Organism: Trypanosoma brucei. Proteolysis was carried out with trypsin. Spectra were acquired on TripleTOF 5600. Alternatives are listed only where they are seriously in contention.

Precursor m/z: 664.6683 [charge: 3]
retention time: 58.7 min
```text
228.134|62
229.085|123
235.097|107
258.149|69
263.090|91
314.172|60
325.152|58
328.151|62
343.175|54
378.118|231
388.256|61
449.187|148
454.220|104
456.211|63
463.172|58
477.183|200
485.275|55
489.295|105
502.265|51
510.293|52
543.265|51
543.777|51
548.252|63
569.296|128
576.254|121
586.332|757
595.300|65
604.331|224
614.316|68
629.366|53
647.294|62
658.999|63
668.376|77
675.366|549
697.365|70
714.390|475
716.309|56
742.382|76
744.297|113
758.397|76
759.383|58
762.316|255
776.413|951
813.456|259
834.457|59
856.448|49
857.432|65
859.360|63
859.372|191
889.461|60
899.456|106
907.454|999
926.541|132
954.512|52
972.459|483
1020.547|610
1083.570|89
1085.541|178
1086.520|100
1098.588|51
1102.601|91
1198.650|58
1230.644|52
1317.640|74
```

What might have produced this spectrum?
LC[+45.9877]DVVADPILMTADTLQK (99%)

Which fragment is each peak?
235.097: a2; 258.149: y2-NH3; 263.090: b2; 314.172: internal-DVV; 378.118: b3; 388.256: y3; 449.187: a4; 463.172: internal-C[+45.9877]DVV; 477.183: b4; 489.295: y4; 502.265: y9-NH3^2; 548.252: a5; 576.254: b5; 586.332: y5-H2O; 604.331: y5; 647.294: b6; 658.999: parent-NH3^3; 675.366: y6; 744.297: b7-H2O; 758.397: y14^2; 759.383: y7-NH3; 762.316: b7; 776.413: y7; 856.448: y16-H2O^2; 859.372: b8; 889.461: y8-H2O; 907.454: y8; 972.459: b9; 1020.547: y9; 1085.541: b10; 1317.640: b12